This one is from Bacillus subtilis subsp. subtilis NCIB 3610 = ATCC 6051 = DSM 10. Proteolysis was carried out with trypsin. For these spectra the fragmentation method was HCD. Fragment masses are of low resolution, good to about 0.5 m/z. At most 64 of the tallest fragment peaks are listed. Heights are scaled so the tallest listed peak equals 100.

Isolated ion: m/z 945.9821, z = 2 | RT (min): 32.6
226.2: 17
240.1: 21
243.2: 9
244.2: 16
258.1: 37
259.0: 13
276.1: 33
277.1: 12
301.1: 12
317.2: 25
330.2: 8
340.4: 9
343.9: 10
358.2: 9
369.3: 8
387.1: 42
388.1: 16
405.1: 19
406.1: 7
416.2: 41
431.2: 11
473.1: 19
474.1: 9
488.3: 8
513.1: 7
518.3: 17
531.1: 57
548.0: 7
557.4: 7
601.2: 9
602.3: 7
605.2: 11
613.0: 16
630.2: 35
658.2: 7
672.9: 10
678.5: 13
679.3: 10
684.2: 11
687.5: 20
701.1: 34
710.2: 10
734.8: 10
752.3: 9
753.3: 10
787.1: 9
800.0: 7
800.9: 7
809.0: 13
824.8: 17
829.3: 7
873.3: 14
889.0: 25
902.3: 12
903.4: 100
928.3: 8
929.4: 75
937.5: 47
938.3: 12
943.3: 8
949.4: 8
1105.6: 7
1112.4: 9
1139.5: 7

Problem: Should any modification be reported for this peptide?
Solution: No reportable modification.

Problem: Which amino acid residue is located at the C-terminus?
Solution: Lysine (K).

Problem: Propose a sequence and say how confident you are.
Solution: DKNDQSVRPVFSIEEK
Confidence: 99%

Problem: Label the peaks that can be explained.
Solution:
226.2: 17 b2-H2O
240.1: 21 none
243.2: 9 none
244.2: 16 b2
258.1: 37 y2-H2O
259.0: 13 none
276.1: 33 y2
277.1: 12 none
301.1: 12 none
317.2: 25 none
330.2: 8 a3
340.4: 9 none
343.9: 10 none
358.2: 9 b3
369.3: 8 none
387.1: 42 y3-H2O
388.1: 16 none
405.1: 19 y3
406.1: 7 none
416.2: 41 none
431.2: 11 none
473.1: 19 b4
474.1: 9 none
488.3: 8 none
513.1: 7 none
518.3: 17 y4
531.1: 57 none
548.0: 7 none
557.4: 7 none
601.2: 9 b5
602.3: 7 none
605.2: 11 y5
613.0: 16 none
630.2: 35 none
658.2: 7 none
672.9: 10 none
678.5: 13 none
679.3: 10 none
684.2: 11 none
687.5: 20 none
701.1: 34 none
710.2: 10 none
734.8: 10 none
752.3: 9 y6
753.3: 10 none
787.1: 9 none
800.0: 7 none
800.9: 7 none
809.0: 13 none
824.8: 17 none
829.3: 7 none
873.3: 14 none
889.0: 25 none
902.3: 12 none
903.4: 100 none
928.3: 8 none
929.4: 75 none
937.5: 47 none
938.3: 12 none
943.3: 8 b8
949.4: 8 none
1105.6: 7 none
1112.4: 9 none
1139.5: 7 b10